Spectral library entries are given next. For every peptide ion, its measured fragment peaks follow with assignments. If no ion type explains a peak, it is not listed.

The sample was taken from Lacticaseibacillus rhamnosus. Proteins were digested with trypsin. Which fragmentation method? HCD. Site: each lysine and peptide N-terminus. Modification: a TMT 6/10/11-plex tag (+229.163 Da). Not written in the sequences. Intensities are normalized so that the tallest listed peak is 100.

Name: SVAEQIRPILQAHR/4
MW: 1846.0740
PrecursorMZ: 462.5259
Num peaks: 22
110.071 16 imm. H
175.119 69 y1
209.104 13 internal AH
230.169 29 tag ion
247.626 13 y4-NH3²⁺
312.177 24 y2
317.201 21 b1
383.214 51 y3
416.270 60 b2
487.305 35 b3
494.244 27 y4-NH3
498.791 11 b7-NH3²⁺
507.301 60 b7²⁺
511.275 62 y4
552.337 11 y9²⁺
607.854 25 y10-NH3²⁺
612.370 100 b9²⁺
616.360 28 b4
668.908 34 b10²⁺
669.409 37 b10²⁺ iso1
672.382 11 y11-NH3²⁺
732.932 11 b11²⁺
Confidence: confident

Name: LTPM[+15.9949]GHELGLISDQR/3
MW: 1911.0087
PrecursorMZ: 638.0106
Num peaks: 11
110.071 66 imm. H
175.119 46 y1
230.171 63 tag ion
303.177 72 y2
441.740 45 b6²⁺
487.230 28 y4-H2O
505.239 25 y4
506.260 90 b7²⁺
591.311 33 b9²⁺
681.412 30 b5-CH4SO
788.424 100 y7
Confidence: confident

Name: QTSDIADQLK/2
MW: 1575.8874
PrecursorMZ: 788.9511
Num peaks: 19
230.170 100 tag ion
330.235 17 a1
358.230 42 b1
376.276 70 y1
459.276 15 b2
489.361 29 y2
600.390 12 y3-NH3
617.418 53 y3
661.335 61 b4
732.444 16 y4
774.423 21 b5
779.946 24 precursor-H2O²⁺
803.484 20 y5
916.565 33 y6
960.484 63 b7
1088.551 15 b8
1118.628 11 y8
1119.629 14 y8 iso1
1219.667 31 y9
Confidence: confident